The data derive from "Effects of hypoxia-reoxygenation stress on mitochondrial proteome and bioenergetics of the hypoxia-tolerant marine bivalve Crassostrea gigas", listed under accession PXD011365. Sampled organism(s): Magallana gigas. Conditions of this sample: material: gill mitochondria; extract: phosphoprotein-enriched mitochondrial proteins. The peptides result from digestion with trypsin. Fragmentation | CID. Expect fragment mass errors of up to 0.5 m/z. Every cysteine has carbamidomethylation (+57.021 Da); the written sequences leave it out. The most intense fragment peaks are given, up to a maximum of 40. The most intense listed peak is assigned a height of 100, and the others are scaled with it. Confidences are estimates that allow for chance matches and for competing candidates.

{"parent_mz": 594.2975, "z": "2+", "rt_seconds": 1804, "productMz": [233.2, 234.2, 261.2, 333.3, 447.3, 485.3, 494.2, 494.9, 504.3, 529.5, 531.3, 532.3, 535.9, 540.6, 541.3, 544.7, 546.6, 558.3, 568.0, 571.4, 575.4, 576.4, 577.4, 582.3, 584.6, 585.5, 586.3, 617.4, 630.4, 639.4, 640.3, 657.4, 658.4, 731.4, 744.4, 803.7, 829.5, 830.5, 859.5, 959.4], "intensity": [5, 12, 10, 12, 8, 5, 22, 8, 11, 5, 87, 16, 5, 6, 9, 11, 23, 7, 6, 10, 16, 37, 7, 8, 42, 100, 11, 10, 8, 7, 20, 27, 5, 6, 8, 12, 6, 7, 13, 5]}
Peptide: VTQDNVPVCR - firm, 99%
PTMs: only the fixed ones | Calculated monoisotopic mass: 1186.5765 Da | Share of listed intensity explained: 54% | Cleavages seen: 6 of 9 | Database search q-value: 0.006 | Precursor neutral mass: 1186.580 Da | Stretches of unproven order: P7-R10
Marked peaks: {"585.5": "prec-H2O^2", "531.3": "y4", "657.4": "b6", "494.2": "y8^2", "640.3": "b6-NH3", "532.3": "y4 13C", "859.5": "y7", "544.7": "y9^2", "541.3": "b5-NH3", "744.4": "y6", "630.4": "y5", "558.3": "b5", "639.4": "b6-H2O", "658.4": "b6 13C", "485.3": "y8-H2O^2"}